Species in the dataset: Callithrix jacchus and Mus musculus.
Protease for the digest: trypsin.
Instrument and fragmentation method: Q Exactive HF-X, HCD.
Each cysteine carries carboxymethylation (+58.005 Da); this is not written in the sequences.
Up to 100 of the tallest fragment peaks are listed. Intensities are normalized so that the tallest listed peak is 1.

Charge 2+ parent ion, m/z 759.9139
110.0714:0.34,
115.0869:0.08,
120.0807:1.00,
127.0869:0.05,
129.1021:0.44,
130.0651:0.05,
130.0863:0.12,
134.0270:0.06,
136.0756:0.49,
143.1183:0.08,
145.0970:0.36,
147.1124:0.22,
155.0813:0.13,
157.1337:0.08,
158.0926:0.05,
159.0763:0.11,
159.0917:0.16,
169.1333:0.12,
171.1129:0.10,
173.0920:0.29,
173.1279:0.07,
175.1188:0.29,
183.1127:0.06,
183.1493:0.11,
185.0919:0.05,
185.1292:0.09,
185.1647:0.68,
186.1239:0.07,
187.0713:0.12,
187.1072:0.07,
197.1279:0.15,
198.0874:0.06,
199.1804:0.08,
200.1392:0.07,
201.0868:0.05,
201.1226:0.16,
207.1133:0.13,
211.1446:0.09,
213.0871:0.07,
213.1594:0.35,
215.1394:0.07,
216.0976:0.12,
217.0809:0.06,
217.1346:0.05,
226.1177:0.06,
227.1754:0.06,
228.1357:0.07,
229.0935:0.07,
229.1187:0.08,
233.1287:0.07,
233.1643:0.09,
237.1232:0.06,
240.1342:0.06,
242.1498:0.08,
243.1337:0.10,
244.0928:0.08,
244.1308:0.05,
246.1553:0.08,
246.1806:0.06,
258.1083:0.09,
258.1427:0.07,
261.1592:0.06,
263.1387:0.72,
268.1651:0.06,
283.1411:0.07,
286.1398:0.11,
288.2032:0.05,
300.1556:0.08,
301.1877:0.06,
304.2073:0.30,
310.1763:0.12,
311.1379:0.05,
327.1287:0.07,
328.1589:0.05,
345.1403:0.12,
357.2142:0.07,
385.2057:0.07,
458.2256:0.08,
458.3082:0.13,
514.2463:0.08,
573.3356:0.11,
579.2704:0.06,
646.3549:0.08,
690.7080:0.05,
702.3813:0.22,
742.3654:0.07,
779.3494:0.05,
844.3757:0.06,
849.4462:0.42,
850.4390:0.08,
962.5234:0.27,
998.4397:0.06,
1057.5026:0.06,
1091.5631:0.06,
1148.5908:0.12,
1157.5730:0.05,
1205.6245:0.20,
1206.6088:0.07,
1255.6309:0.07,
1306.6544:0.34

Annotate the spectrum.
120.0807  imm. F
158.0926  y1-NH3
175.1188  y1
185.1647  a2
198.0874  internal TGG-H2O
213.1594  b2
216.0976  internal TGG
240.1342  internal VTG-H2O
244.0928  internal GGE
246.1553  y2
258.1427  internal VTG
300.1556  internal GEL
345.1403  internal TGGE
458.3082  y4
573.3356  y5
702.3813  y6
849.4462  y7
962.5234  y8
1091.5631  y9
1148.5908  y10
1205.6245  y11
1306.6544  y12

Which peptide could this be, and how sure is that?
LVTGGELFEDIVAR [high, 99%]